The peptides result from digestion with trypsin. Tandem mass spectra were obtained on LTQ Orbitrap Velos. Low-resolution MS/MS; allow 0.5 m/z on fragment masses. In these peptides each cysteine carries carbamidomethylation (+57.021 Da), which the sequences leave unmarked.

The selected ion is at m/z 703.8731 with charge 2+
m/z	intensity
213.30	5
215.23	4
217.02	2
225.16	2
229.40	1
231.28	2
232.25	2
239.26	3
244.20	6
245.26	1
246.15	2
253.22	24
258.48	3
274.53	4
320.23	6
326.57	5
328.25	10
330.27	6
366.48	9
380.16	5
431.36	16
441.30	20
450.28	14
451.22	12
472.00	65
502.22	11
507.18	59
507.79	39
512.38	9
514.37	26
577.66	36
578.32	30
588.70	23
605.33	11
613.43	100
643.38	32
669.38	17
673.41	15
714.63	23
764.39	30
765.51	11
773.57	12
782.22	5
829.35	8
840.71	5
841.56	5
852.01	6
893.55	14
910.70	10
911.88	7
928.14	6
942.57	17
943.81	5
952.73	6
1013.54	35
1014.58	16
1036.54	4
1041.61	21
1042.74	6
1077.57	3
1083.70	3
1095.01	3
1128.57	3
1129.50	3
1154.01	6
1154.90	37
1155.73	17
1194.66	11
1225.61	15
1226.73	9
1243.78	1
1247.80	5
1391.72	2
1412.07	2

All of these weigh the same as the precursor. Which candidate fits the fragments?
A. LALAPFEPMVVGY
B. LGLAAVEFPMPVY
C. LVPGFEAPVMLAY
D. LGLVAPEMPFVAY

Chosen: C (LVPGFEAPVMLAY).

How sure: confident
Identified fragments:
* 213.30 = b(2)
* 253.22 = y(2)
* 514.37 = b(5)
* 578.32 = y(5)-18
* 643.38 = b(6)
* 764.39 = y(7)
* 765.51 = y(7) 13C
* 893.55 = y(8)
* 910.70 = b(9)
* 911.88 = b(9) 13C
* 1041.61 = b(10)
* 1042.74 = b(10) 13C
* 1194.66 = y(11)
* 1225.61 = b(12)
* 1226.73 = b(12) 13C